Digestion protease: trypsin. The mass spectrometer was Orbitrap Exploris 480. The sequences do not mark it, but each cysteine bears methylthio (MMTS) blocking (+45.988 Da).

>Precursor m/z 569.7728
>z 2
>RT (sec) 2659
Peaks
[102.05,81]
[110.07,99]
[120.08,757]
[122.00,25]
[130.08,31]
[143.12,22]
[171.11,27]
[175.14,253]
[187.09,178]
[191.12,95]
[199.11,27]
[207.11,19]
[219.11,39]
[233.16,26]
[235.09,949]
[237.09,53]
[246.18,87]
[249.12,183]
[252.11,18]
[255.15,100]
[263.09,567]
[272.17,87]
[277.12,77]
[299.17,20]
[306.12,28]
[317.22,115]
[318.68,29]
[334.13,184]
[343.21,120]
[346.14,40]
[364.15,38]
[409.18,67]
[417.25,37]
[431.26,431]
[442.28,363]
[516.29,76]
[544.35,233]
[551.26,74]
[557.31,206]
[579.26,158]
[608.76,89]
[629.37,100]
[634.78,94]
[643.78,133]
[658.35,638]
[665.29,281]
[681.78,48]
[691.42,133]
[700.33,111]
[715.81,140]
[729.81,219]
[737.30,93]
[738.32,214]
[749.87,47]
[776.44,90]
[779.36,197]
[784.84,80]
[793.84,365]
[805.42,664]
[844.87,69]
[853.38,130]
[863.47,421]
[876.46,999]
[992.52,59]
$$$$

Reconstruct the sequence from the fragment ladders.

The neutral mass calculated from the precursor m/z 569.7728 and charge 2+ is 1137.531 Da.

Stepping through the y ions from the C-terminus, beginning from water plus a proton (19.018):
y2 272.17: +253.15 = tentatively P + R, order unknown
y3 343.21: +71.04 = A
y4 442.28: +99.07 = V
y5 557.31: +115.03 = D
y6 658.35: +101.04 = T
y7 805.42: +147.07 = F
y8 876.46: +71.04 = A
From the end of the y ladder to the whole peptide (MH+): 262.08 = tentatively C(+45.99) + L/I, or D + F, or D + M(+15.99), or M + M, order unknown

b ladder as read from the N-terminus, with a proton (1.007) as the base:
b2 263.09: +262.08 = tentatively C(+45.99) + L/I, or D + F, or M + M, order unknown
b3 334.13: +71.04 = A

Reading, N- to C-terminus: <gap 262.08>AFTDVA<gap 253.15> (unresolved stretches are given as masses).

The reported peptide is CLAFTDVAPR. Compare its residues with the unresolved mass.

262.08 = C[Methylthio]L (calculated 262.081)
253.15 = PR (calculated 253.154)
Peptide mass: 1137.531 Da (calculated).

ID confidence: 99%
Annotated peaks: 120.08: imm. F; 143.12: int(VA-28); 171.11: int(VA); 191.12: int(AF-28); 219.11: int(AF); 235.09: a2; 249.12: int(FT); 255.15: y2-17; 263.09: b2; 272.17: y2; 334.13: b3; 343.21: y3; 346.14: int(FTD-18); 364.15: int(FTD); 442.28: y4; 557.31: y5; 658.35: y6; 805.42: y7; 876.46: y8